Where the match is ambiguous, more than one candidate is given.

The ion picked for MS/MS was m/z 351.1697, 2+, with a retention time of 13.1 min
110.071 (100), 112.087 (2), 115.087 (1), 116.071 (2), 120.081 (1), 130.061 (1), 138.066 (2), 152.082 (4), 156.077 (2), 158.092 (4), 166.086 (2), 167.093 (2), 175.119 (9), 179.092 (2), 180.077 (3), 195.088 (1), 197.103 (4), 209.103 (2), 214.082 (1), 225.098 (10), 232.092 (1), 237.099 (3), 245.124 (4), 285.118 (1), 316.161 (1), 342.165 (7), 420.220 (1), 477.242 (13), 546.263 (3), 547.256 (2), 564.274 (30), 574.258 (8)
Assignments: 175.119 y1 +R; 420.220 y4 +SAS; 477.242 y5 +G; 564.274 y6 +S; 225.098 b2 +HS; 158.092 y1-NH3; 245.124 y2-NH3; 316.161 y3-NH3; 546.263 y6-H2O; 197.103 a2; 342.165 prec-H2O²⁺; 214.082 int(SGS-H2O); 232.092 int(SGS); 110.071 H immonium; 112.087 R-NH3 immonium
Peptide matches:
1. HSGSASR [0.99]
PTMs: none
Molecular formula: C26H44N12O11
Theoretical neutral mass: 700.3253 Da
Share of listed intensity explained: 83%
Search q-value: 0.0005
Neutral mass: 700.325 Da

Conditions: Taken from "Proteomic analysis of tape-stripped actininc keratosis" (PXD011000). The sample comes from Homo sapiens. Recorded for this sample: material: skin stratum corneum (tape strip); clinical group: actinic keratosis lesion. Digestion was done with trypsin. Note that the data were acquired on Q Exactive with HCD fragmentation.